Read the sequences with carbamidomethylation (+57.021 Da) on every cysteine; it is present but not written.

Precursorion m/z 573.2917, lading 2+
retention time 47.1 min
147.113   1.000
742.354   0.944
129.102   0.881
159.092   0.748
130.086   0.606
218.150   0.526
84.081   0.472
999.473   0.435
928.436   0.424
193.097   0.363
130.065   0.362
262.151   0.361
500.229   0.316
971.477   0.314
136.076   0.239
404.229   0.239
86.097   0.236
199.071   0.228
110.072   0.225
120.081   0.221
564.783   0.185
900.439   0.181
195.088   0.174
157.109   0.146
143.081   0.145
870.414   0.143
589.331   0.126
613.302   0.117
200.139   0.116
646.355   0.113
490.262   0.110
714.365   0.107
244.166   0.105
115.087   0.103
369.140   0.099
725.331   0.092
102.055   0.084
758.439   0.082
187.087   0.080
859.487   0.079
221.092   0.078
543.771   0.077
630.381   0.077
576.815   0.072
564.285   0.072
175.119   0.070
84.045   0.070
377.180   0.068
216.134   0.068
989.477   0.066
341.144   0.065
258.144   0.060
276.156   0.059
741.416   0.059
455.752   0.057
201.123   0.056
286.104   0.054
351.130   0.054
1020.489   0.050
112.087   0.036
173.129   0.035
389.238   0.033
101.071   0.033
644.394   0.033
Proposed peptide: RPMDIEWAK
How sure: very strong, 99%
Monoisotopic mass: 1144.5699 Da | Error: -0.9 ppm | Bonds covered: 5 of 8 | Neutral mass: 1144.569 Da | Residues the ladder does not order: P2-D4, I5-E6
Peaks accounted for:
147.113   1.000 y(1)
742.354   0.944 b(6)
129.102   0.881 y(1)-18
159.092   0.748 imm(W)
130.086   0.606 y(1)-17
218.150   0.526 y(2)
84.081   0.472 imm(K-17)
999.473   0.435 b(8)
928.436   0.424 b(7)
193.097   0.363 none
130.065   0.362 none
262.151   0.361 none
500.229   0.316 b(4)
971.477   0.314 a(8)
136.076   0.239 none
404.229   0.239 y(3)
86.097   0.236 imm(L/I)
199.071   0.228 none
110.072   0.225 none
120.081   0.221 none
564.783   0.185 parent-17^2+
900.439   0.181 a(7)
195.088   0.174 none
157.109   0.146 none
143.081   0.145 none
870.414   0.143 none
589.331   0.126 none
613.302   0.117 none
200.139   0.116 y(2)-18
646.355   0.113 y(5)
490.262   0.110 none
714.365   0.107 a(6)
244.166   0.105 none
115.087   0.103 none
369.140   0.099 none
725.331   0.092 b(6)-17
102.055   0.084 imm(E)
758.439   0.082 none
187.087   0.080 none
859.487   0.079 none
221.092   0.078 none
543.771   0.077 none
630.381   0.077 none
576.815   0.072 none
564.285   0.072 parent-18^2+
175.119   0.070 none
84.045   0.070 imm(E-18)
377.180   0.068 none
216.134   0.068 none
989.477   0.066 y(8)
341.144   0.065 none
258.144   0.060 none
276.156   0.059 none
741.416   0.059 none
455.752   0.057 none
201.123   0.056 y(2)-17
286.104   0.054 none
351.130   0.054 none
1020.489   0.050 none
112.087   0.036 imm(R-17)
173.129   0.035 none
389.238   0.033 none
101.071   0.033 none
644.394   0.033 none

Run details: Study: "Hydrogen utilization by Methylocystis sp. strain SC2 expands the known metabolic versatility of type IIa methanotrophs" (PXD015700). The sample material stems from Methylocystis hydrogenophila. Experimental condition: strain: SC2; material: cells. The protease used was trypsin. The data come from Q Exactive.